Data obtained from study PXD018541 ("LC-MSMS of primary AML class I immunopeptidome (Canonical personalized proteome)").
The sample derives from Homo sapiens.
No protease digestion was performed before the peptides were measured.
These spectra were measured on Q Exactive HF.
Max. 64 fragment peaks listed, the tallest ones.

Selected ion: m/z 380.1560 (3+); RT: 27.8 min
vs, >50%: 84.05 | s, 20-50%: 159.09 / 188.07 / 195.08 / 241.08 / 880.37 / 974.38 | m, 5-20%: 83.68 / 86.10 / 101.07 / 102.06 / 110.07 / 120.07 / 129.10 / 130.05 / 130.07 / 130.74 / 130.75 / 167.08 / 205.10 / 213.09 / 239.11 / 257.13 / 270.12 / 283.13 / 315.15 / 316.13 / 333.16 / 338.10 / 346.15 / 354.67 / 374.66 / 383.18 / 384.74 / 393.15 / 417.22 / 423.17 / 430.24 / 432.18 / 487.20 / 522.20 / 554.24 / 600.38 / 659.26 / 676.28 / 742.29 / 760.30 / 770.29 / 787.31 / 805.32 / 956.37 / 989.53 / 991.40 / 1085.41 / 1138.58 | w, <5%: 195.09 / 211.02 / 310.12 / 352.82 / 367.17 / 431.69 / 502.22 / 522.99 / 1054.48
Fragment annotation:
84.05: immonium E-H2O
880.37: y(7)
159.09: immonium W
241.08: b(2)-H2O
315.15: y(2)-H2O
316.13: y(2)-NH3
101.07: immonium Q
991.40: y(8)-H2O
110.07: immonium H
102.06: a(1)
205.10: y(1)
383.18: y(6)^2
346.15: y(5)-NH3^2
374.66: y(6)-NH3^2
432.18: y(7)-NH3^2
554.24: y(4)-NH3
333.16: y(2)
354.67: y(5)^2
310.12: internal DGH
367.17: internal THQ
431.69: y(7)-H2O^2
Suggested sequence: EEDGHTHQW
Assignment confidence: 0.99
Formula: C48H63N15O18
Share of listed intensity explained: 47%
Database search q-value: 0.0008
Protein: YEATS domain-containing protein 4 (YEATS4, O95619)
Neutral mass: 1137.446 Da
Order taken from the database: H5-H7